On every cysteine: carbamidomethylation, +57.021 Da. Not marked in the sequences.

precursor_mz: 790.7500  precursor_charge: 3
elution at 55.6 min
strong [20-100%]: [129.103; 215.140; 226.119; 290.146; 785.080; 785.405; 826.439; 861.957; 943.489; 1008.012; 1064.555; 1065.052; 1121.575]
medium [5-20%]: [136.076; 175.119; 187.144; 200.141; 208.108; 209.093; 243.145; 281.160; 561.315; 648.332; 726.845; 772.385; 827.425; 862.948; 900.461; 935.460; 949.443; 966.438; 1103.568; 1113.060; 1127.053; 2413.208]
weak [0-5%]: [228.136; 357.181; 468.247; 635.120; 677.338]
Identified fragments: immonium Y (136.076), y1 (175.119), int(NL-CO) (200.141), b2-NH3 (226.119), int(NL) (228.136), b2 (243.145), y4²⁺ (281.160), int(NLE) (357.181), b4-NH3 (468.247), y4 (561.315), b5 (648.332), p-NH3³⁺ (785.080), y14²⁺ (826.439), y15²⁺ (861.957), y7-NH3 (935.460), y16²⁺ (943.489), y17²⁺ (1008.012), y18²⁺ (1064.555), y18²⁺ iso1 (1065.052), y19-NH3²⁺ (1113.060), y19²⁺ (1121.575)
Likeliest peptide: KNLEYAATVLESVYIDETRR
Estimated probability: 90%
Chemical formula: C104H168N28O35 | Share of listed intensity explained: 68% | Source protein: Dual specificity calcium/calmodulin-dependent 3',5'-cyclic nucleotide phosphodiesterase 1C (PDE1C, Q14123) | Residues: 63-82 | Taxon: Homo sapiens | Residues whose order the peaks leave open: A7-D16, E17-R19

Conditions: The sample was obtained from Homo sapiens. Proteolysis was carried out with trypsin. Frag. method: HCD.